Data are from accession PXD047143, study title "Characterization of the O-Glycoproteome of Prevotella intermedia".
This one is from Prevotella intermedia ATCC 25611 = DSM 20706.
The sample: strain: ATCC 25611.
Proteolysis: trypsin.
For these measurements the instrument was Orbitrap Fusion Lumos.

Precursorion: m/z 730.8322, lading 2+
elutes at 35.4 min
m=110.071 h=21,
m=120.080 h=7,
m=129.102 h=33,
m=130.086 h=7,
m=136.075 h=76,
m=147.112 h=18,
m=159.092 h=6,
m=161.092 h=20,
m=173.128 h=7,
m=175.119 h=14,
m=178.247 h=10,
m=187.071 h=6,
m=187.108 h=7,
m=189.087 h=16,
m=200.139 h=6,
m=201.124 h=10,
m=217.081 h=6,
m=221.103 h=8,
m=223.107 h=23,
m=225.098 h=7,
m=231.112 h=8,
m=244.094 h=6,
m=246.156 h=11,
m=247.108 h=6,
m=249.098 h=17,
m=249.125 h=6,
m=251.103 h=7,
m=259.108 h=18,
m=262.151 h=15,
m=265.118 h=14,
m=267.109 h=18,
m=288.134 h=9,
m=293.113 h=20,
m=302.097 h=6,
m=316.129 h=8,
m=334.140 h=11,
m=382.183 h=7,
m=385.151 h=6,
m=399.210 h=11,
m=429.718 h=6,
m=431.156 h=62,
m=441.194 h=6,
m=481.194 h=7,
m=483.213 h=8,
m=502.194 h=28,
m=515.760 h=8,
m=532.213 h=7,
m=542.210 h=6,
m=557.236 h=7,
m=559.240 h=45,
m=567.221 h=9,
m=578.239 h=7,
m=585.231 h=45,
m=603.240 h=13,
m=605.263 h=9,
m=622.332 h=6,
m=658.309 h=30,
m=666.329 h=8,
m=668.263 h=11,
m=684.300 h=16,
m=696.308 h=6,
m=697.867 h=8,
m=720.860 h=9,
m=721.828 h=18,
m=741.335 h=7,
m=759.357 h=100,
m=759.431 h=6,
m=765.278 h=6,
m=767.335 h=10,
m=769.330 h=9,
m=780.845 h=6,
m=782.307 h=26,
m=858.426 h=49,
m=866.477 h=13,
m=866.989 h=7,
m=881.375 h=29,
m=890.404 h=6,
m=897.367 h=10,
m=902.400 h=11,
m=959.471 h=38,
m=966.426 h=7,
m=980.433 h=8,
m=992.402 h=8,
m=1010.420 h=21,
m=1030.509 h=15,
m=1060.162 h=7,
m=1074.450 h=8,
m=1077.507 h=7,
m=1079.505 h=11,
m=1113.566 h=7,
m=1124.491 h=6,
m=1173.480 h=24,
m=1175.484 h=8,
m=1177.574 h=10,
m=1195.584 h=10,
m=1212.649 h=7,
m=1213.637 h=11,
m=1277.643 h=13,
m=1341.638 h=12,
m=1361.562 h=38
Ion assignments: y1 +R 175.119, y2 +S 262.151, y3 +H 399.210, y4 +C(+57.02) 559.240, y5 +V 658.309, y6 +T 759.357, y7 +V 858.426, y7++ 429.718, y8 +T 959.471, y9 +A 1030.509, y9++ 515.760, b2 +(-17.03)-QF 259.108, b3 +G 316.129, b4 +D 431.156, b5 +A 502.194, b6 +T 603.240, y3-NH3 382.183, y4-NH3 542.210, b6-H2O 585.231, b7-H2O 684.300, a2 231.112, a3 288.134, precursor-H2O++ 721.828, internal-TV-CO 173.128, internal-DA 187.071, internal-TV 201.124, internal-HS 225.098, internal-GDA 244.094, imm. H 110.071, imm. F 120.080
Candidate peptides:
1. (-17.03)-QFGDATVTVC(+57.02)HSR (prob. 0.99)
Error: -1.1 ppm
Share of listed intensity explained: 43%
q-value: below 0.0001
From protein: Bifunctional protein FolD (folD, A0A0S3UI34)
Species: Prevotella intermedia
Measured neutral mass: 1459.650 Da
Order not shown by the fragments: Q1-F2